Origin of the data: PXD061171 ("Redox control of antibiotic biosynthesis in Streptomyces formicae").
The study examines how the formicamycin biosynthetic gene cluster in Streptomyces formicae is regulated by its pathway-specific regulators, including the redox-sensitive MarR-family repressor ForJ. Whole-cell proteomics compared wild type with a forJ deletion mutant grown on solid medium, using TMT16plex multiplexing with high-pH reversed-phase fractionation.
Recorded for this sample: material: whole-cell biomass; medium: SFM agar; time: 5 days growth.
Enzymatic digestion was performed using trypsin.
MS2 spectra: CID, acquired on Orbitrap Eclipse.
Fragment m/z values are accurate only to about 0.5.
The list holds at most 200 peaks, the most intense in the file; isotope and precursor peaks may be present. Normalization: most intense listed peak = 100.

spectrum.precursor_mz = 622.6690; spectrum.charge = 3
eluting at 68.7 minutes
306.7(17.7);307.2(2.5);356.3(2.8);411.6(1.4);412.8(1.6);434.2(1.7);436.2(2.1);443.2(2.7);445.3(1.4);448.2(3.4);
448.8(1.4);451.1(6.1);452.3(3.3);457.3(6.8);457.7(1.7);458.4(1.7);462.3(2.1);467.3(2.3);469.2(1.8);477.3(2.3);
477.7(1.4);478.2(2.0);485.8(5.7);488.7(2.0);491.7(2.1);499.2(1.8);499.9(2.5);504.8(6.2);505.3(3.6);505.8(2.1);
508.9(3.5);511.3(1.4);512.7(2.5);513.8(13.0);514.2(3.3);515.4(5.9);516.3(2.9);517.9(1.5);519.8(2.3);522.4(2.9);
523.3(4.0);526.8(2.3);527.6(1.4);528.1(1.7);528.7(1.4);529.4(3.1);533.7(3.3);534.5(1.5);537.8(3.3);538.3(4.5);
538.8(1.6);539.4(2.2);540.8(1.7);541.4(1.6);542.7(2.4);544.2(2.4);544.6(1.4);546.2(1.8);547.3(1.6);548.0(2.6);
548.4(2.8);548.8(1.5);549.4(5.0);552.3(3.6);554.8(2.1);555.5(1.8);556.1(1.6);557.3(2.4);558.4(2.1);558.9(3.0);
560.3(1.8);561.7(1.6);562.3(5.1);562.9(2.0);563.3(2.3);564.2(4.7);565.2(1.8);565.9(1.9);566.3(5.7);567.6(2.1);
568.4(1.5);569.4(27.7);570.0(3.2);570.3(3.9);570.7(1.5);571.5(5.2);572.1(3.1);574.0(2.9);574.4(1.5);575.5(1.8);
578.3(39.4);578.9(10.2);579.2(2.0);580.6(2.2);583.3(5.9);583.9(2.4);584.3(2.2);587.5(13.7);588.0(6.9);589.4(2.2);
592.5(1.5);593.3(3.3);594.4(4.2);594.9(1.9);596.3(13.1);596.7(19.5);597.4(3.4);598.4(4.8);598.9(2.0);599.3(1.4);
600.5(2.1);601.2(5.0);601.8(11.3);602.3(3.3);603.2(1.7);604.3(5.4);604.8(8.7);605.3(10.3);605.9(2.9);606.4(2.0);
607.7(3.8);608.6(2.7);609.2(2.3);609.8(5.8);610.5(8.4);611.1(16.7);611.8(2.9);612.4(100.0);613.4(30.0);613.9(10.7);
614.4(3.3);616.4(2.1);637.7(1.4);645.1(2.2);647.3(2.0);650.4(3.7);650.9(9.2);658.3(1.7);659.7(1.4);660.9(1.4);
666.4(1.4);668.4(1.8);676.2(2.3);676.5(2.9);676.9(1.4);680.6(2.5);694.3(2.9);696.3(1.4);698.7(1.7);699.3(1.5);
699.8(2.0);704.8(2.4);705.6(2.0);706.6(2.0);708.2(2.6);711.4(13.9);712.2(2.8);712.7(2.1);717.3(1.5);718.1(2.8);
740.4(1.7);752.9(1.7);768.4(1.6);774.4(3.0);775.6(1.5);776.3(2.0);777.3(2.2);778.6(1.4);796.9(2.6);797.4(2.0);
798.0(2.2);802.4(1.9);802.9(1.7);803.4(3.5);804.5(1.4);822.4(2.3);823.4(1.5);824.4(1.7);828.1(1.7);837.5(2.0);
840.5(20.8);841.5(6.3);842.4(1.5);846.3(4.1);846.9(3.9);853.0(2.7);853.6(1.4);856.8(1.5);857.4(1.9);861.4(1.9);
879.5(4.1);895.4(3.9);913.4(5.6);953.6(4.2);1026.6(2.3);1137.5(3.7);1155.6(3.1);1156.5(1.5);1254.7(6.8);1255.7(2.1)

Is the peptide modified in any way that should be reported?
None to report.

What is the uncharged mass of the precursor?
1864.985 Da [(m/z − 1.00728) × 3].

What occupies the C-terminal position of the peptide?
Arginine, symbol R.

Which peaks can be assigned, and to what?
[(515.4, "y5"), (612.4, "y6"), (306.7, "y6^2"), (711.4, "y7"), (840.5, "y8"), (953.6, "y9"), (913.4, "b10"), (1026.6, "b11"), (513.8, "b11^2"), (1155.6, "b12"), (578.3, "b12^2"), (1254.7, "b13"), (569.4, "b12-H2O^2"), (613.4, "y6 M+1"), (712.2, "y7 M+1"), (841.5, "y8 M+1"), (1156.5, "b12 M+1"), (1255.7, "b13 M+1")]

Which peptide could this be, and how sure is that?
MTHASVAGSALEVPGALVR
Certainty: 0.99

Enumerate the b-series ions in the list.
b10, b11, b12 and b13.